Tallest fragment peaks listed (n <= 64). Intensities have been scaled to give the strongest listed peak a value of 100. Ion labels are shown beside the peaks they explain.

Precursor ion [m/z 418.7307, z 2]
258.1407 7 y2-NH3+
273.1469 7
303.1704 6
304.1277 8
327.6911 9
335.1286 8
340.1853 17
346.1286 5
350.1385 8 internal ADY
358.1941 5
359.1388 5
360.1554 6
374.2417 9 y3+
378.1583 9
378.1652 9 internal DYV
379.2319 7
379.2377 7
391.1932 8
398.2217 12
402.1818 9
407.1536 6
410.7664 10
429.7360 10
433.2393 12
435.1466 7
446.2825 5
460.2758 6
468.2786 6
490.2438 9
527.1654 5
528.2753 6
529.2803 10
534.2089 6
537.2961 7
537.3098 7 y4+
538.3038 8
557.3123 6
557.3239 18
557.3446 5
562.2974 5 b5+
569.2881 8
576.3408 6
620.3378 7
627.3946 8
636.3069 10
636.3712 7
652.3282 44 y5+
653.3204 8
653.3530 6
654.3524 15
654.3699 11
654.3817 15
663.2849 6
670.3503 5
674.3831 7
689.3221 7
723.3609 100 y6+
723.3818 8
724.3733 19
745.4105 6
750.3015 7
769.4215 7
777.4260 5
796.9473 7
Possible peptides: {"IADYVQK": "95%"}
PTMs: none
Formula: C38H61N9O12
Precursor error: +3.4 ppm
Share of listed intensity explained: 29%
Cleavages seen: 5 of 6
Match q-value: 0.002
From protein: Chromosome partition protein Smc (NEF87_002810, A0ABY6HSP0)
Protein positions: 179-185
Protein's organism: Candidatus Lokiarchaeum
Measured neutral mass: 835.447 Da
Residues the ladder does not order: Q6-K7

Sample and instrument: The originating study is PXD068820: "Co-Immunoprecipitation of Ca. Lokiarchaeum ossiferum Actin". Origin (species): Candidatus Lokiarchaeum ossiferum. The sample: material: formaldehyde-crosslinked cell lysate; treatment: anti-Lokiactin antibody pull-down; extract: immunoprecipitation, on-bead digest. Digestion enzyme: trypsin. The mass spectrometer was timsTOF HT.